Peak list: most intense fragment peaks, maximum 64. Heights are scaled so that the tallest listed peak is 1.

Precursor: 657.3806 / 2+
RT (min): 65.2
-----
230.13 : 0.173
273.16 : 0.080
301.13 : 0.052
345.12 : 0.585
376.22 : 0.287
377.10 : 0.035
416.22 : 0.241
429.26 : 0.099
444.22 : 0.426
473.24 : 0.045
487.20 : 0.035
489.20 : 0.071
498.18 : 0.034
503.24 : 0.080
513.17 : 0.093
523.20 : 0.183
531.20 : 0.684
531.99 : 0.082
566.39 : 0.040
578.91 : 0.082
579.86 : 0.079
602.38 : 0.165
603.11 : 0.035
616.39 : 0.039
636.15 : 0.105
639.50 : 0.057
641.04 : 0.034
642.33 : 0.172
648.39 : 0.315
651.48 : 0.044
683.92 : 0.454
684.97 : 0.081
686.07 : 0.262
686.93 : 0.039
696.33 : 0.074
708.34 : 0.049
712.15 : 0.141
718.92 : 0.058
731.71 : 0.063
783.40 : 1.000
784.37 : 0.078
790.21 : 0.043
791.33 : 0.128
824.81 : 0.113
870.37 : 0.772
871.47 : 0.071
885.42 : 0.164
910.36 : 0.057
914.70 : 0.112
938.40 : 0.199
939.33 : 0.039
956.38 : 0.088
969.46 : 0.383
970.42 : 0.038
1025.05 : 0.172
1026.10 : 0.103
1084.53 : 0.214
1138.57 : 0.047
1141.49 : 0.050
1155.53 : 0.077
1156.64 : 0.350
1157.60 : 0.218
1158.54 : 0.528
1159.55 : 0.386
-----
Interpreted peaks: 376.22 (y(1) +K[+229.1629]), 523.20 (y(2) +F), 783.40 (y(4) +PY), 870.37 (y(5) +S), 969.46 (y(6) +V), 345.12 (b(1) +[+229.1629]-D), 444.22 (b(2) +V), 531.20 (b(3) +S), 791.33 (b(5) +PY), 938.40 (b(6) +F), 513.17 (b(3)-H2O), 416.22 (a(2)), 503.24 (a(3)), 910.36 (a(6)), 648.39 (prec-H2O 2+), 377.10 (y(1) M+1), 784.37 (y(4) M+1), 871.47 (y(5) M+1), 939.33 (b(6) M+1), 970.42 (y(6) M+1)
Peptide call: [+229.1629]-DVSPYFK[+229.1629]
Confidence: 99%
Lower-ranked matches: none in contention
Formula: C57[13C]8H98N10[15N]2O16
Calculated mass: 1312.7433 Da
Precursor error: +2.6 ppm
Precursor neutral mass: 1312.747 Da

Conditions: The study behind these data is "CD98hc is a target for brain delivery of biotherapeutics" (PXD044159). Origin (species): Homo sapiens. Enzymatic digestion was performed using trypsin. Instrument: Orbitrap Fusion, CID. MS2 resolution: low (0.5 m/z tolerance).